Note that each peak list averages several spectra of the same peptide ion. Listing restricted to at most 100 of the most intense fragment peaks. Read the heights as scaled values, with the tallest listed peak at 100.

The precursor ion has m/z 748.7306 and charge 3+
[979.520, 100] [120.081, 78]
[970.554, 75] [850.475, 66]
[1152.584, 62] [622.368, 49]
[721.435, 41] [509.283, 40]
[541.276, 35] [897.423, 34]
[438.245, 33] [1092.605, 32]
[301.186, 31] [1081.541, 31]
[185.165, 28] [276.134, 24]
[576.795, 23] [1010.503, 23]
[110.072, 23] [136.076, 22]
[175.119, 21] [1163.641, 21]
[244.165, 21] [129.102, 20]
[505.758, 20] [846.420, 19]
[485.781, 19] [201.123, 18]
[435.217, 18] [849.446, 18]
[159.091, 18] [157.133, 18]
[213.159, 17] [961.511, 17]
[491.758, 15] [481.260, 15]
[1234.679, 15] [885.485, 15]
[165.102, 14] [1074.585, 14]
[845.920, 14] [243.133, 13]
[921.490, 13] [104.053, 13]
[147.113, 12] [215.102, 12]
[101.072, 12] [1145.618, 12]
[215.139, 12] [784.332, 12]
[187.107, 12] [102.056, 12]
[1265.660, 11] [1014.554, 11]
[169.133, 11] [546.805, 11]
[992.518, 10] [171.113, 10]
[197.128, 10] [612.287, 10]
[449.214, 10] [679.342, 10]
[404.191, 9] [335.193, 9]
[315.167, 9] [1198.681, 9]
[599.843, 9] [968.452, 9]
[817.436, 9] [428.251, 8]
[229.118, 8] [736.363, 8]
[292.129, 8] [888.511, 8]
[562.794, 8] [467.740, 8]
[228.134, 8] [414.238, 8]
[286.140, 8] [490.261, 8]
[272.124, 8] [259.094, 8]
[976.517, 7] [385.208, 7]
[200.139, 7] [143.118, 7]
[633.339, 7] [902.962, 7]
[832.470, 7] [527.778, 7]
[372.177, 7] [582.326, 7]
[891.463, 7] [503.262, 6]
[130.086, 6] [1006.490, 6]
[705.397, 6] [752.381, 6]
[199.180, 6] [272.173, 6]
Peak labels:
147.113  y1
244.165  y2
301.186  y3
438.245  y4
509.283  y5
622.368  y6
721.435  y7
850.475  y8
979.520  y9
490.261  y9(2+)
1092.605  y10
546.805  y10(2+)
1163.641  y11
582.326  y11(2+)
1234.679  y12
885.485  y17(2+)
276.134  b2
404.191  b3
612.287  b5
784.332  b7
897.423  b8
449.214  b8(2+)
1010.503  b9
505.758  b9(2+)
1081.541  b10
541.276  b10(2+)
1152.584  b11
576.795  b11(2+)
1265.660  b12
633.339  b12(2+)
129.102  y1-18
130.086  y1-17
832.470  y8-18
961.511  y9-18
481.260  y9-18(2+)
1074.585  y10-18
976.517  y19-17(2+)
143.118  GI-28 internal
171.113  GI internal
185.165  VI-28 internal
201.123  EV-28 internal
213.159  VI internal
215.139  IE-28 internal
229.118  EV internal
243.133  IE internal
259.094  EE internal
286.140  N(deam)GI internal
372.177  IEE internal
385.208  AAIE internal
101.072  Q immonium
102.056  E immonium
110.072  H immonium
120.081  F immonium
Candidates: {"FQQAHN(deam)GILAAIEEVIAHGPK": "99%"}
Modified residues: deamidation on N6
Elemental formula: C101H158N28O30
Theoretical neutral mass: 2243.1699 Da
From protein: D-malate dehydrogenase [decarboxylating] (dmlA, P76251)
Position in protein: 318-338
Protein's organism: Escherichia coli

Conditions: The sample was obtained from Escherichia coli. Peptide fragmentation: HCD.